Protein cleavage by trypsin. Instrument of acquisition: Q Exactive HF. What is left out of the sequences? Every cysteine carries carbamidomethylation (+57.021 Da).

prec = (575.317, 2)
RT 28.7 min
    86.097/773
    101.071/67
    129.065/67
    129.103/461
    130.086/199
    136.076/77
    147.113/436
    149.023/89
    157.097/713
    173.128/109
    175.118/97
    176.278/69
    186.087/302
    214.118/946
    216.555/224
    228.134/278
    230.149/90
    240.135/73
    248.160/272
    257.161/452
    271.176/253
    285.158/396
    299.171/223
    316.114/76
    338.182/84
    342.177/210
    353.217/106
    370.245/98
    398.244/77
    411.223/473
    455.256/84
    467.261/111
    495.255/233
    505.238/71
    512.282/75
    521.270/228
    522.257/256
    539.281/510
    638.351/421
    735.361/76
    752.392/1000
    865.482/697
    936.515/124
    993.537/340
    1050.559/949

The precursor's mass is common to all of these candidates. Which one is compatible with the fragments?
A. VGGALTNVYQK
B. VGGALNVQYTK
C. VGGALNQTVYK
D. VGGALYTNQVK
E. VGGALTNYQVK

VGGALNVQYTK, choice B.

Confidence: 99%
What each peak is: 752.392 is y6 | 1050.559 is y10 | 214.118 is b3 | 86.097 is L/I immonium | 157.097 is b2 | 865.482 is y7 | 539.281 is y4 | 411.223 is y3 | 129.103 is a2 | 257.161 is a4 | 147.113 is y1 | 638.351 is y5 | 285.158 is b4 | 993.537 is y9 | 186.087 is int. GGA | 228.134 is int. LN | 248.160 is y2 | 522.257 is y4-NH3 | 495.255 is b6-NH3 | 521.270 is y4-H2O | 299.171 is int. ALN | 342.177 is int. NVQ | 130.086 is y1-NH3 | 936.515 is y8 | 370.245 is a5 | 230.149 is y2-H2O | 136.076 is Y immonium | 398.244 is b5 | 735.361 is y6-NH3 | 512.282 is b6 | 505.238 is int. NVQY | 129.065 is int. GA | 101.071 is Q immonium